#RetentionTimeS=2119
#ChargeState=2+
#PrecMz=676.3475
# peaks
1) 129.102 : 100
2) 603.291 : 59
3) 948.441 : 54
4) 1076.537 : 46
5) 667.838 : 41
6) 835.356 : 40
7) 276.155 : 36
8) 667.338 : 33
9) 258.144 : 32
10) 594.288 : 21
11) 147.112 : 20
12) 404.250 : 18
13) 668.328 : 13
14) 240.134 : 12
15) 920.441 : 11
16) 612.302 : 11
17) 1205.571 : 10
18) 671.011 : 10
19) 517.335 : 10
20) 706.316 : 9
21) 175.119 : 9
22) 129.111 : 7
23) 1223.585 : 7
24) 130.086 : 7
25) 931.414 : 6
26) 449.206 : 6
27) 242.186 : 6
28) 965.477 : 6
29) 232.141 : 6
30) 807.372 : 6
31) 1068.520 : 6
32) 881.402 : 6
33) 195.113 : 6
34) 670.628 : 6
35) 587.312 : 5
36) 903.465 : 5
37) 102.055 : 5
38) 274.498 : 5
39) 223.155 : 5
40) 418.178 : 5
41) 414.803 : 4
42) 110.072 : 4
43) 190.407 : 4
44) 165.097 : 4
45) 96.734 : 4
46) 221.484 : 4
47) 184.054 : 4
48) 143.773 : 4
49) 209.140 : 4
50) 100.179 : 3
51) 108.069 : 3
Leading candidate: RYEEQELKEK (confidence 0.99)
Mods: none | Elemental formula: C58H94N16O21 | Precursor mass error: +1.9 ppm | Bonds covered: 6 of 9 | Measured neutral mass: 1350.680 Da
Peaks accounted for:
  147.112 y1
  276.155 y2
  404.250 y3
  517.335 y4
  903.465 y7
  449.206 b3
  706.316 b5
  835.356 b6
  418.178 b6^2
  948.441 b7
  1076.537 b8
  1205.571 b9
  603.291 b9^2
  129.102 y1-18
  130.086 y1-17
  258.144 y2-18
  931.414 b7-17
  594.288 b9-18^2
  129.111 a1
  920.441 a7
  667.338 p-18^2
  667.838 p-17^2
  242.186 int(LK)
  102.055 E immonium

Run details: The study covers Homo sapiens and Mus musculus. Proteins were cut into peptides with trypsin. Spectra were acquired on Q Exactive.